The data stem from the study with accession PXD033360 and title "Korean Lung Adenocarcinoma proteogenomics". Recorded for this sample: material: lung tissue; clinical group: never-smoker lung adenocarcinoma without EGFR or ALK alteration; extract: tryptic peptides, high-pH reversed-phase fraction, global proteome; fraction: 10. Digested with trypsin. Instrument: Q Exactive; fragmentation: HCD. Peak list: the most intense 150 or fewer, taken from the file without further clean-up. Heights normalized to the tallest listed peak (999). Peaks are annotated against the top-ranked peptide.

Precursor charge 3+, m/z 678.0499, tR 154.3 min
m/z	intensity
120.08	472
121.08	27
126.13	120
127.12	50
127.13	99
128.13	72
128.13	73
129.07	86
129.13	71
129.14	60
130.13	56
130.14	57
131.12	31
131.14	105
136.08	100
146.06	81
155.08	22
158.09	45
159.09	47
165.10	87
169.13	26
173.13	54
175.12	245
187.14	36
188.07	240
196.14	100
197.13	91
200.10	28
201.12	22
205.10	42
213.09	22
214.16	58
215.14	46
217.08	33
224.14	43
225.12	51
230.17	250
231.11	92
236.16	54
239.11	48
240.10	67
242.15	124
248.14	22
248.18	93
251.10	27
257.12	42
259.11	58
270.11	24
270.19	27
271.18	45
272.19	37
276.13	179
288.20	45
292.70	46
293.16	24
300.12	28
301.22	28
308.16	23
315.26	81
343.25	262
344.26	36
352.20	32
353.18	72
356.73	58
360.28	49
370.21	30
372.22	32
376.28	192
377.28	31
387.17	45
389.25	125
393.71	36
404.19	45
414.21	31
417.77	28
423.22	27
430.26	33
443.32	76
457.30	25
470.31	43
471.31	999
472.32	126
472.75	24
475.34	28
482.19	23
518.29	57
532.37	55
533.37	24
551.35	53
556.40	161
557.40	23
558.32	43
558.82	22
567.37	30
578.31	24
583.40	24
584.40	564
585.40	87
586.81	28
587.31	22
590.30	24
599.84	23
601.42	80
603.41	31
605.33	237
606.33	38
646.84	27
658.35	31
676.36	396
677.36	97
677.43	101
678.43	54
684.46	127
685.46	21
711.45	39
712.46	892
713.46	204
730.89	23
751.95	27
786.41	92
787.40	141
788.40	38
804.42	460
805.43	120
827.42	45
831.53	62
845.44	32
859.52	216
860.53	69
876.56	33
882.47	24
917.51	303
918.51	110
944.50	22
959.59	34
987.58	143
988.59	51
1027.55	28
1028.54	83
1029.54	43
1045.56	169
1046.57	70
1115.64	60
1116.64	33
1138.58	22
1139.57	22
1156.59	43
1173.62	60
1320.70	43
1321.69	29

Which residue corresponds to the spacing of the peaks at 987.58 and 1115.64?
The match is glutamine (Q): gap 128.06, residue mass 128.06.

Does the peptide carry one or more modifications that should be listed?
Yes, it is modified: a TMT 6/10/11-plex tag on the N-terminus.

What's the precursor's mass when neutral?
Take the m/z, subtract 1.00728, multiply what remains by 3, and you get 2031.128 Da.

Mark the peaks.
120.08 = imm. F; 121.08 = imm. F iso1; 126.13 = reporter; 127.12 = reporter; 127.13 = reporter; 128.13 = reporter; 128.13 = reporter; 129.13 = reporter; 129.14 = reporter; 130.13 = reporter; 130.14 = reporter; 131.14 = reporter; 158.09 = y1-NH3; 175.12 = y1; 187.14 = internal TL-CO; 197.13 = internal TL-H2O; 200.10 = internal QA; 214.16 = internal QI-CO; 215.14 = internal TL; 217.08 = internal SE; 230.17 = whole tag; 242.15 = internal QI; 248.14 = internal QF-CO; 257.12 = internal QQ; 270.19 = y2-H2O; 271.18 = y2-NH3; 276.13 = internal QF; 288.20 = y2; 315.26 = a1; 343.25 = b1; 344.26 = b1 iso1; 370.21 = internal QIQ; 372.22 = y3-NH3; 389.25 = y3; 393.71 = y7-H2O++; 404.19 = internal QFQ; 443.32 = a2; 471.31 = b2; 472.32 = b2 iso1; 518.29 = y4; 556.40 = a3; 557.40 = a3 iso1; 567.37 = b3-NH3; 578.31 = y10-H2O++; 584.40 = b3; 585.40 = b3 iso1; 605.33 = y5; 606.33 = y5 iso1; 658.35 = y6-H2O; 676.36 = y6; 677.36 = y6 iso1; 684.46 = a4; 685.46 = a4 iso1; 712.46 = b4; 713.46 = b4 iso1; 786.41 = y7-H2O; 787.40 = y7-NH3; 788.40 = y7-NH3 iso1; 804.42 = y7; 805.43 = y7 iso1; 831.53 = a5; 859.52 = b5; 860.53 = b5 iso1; 917.51 = y8; 918.51 = y8 iso1; 959.59 = a6; 987.58 = b6; 988.59 = b6 iso1; 1027.55 = y9-H2O; 1028.54 = y9-NH3; 1029.54 = y9-NH3 iso1; 1045.56 = y9; 1046.57 = y9 iso1; 1115.64 = b7; 1116.64 = b7 iso1; 1156.59 = y10-NH3; 1173.62 = y10; 1320.70 = y11; 1321.69 = y11 iso1

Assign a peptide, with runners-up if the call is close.
(tmt)-LQIQFQQLQASETLR (firm, 99%)

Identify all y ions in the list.
y1, y2, y3, y4, y5, y6, y7, y8, y9, y10 and y11.

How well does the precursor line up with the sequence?
The mass error is -1.8 ppm, as the calculated m/z is 678.0511.

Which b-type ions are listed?
b1, b2, b3, b4, b5, b6 and b7.